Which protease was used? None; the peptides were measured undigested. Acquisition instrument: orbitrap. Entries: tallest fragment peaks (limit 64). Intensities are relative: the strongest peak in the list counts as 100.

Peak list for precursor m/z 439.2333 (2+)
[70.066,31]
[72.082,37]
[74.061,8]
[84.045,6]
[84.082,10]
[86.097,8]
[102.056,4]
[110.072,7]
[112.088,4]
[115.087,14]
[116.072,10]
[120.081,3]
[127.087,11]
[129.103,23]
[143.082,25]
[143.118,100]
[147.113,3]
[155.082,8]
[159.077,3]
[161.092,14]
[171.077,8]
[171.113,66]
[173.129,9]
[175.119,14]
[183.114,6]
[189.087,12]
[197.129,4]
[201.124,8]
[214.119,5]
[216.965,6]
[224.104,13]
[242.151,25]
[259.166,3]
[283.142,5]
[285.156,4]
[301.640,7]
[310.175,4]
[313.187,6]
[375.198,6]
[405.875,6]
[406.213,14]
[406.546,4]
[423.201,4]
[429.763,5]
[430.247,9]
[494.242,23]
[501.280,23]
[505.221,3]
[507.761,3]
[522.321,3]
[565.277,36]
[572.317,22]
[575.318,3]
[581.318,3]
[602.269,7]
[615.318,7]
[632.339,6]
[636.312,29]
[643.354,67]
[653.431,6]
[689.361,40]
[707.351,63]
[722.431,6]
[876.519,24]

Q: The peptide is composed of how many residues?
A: It contains 9 residues.

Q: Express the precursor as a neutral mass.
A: 876.452 Da, the result of (m/z minus 1.00728) times 2.

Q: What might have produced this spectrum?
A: AVAAAAM(+15.99)TR (99%)

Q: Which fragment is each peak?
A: imm V = 72.082; imm T = 74.061; imm R-NH3 = 112.088; internal AA-CO = 115.087; internal AA = 143.082; a2 = 143.118; b2 = 171.113; y1 = 175.119; internal AAA = 214.119; b3 = 242.151; y5^2 = 283.142; internal AAAA = 285.156; b4 = 313.187; y3 = 423.201; y4 = 494.242; y5-CH4SO = 501.280; y5 = 565.277; y6-CH4SO = 572.317; y6 = 636.312; y7-CH4SO = 643.354; y7 = 707.351

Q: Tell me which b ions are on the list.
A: b2, b3 and b4.

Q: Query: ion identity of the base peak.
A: Assignment for m/z 143.118: a2, i.e. the first 2 residues (AV), charge 1+, minus CO.